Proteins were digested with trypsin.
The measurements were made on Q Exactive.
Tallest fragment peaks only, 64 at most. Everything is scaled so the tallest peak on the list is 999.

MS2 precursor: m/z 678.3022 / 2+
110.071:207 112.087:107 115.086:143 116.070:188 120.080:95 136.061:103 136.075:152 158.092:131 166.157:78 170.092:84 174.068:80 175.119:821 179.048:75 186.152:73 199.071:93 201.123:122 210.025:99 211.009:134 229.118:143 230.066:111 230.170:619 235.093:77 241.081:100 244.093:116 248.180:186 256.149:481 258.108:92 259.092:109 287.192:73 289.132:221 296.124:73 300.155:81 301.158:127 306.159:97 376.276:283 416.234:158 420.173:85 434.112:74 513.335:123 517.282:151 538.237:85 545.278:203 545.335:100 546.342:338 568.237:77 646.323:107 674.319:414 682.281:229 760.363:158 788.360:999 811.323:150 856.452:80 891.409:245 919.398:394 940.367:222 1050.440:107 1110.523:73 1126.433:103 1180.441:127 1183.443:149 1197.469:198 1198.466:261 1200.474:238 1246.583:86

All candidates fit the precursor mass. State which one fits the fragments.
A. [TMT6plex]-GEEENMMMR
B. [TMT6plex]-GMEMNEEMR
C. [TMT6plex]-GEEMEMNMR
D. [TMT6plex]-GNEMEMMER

Candidate A, [TMT6plex]-GEEENMMMR. Per candidate, the matched b and y ions number 13 for A, 4 for B, 8 for C and 2 for D.

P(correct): 0.99
Assignments: 112.087: Imm-R-NH3 | 158.092: y1-NH3 | 175.119: y1 | 230.170: intact tag | 287.192: b1 | 289.132: y2-NH3 | 306.159: y2 | 416.234: b2 | 420.173: y3-NH3 | 517.282: a3 | 545.278: b3 | 568.237: y4 | 646.323: a4 | 674.319: b4 | 682.281: y5 | 760.363: a5 | 788.360: b5 | 811.323: y6 | 891.409: a6 | 919.398: b6 | 940.367: y7 | 1050.440: b7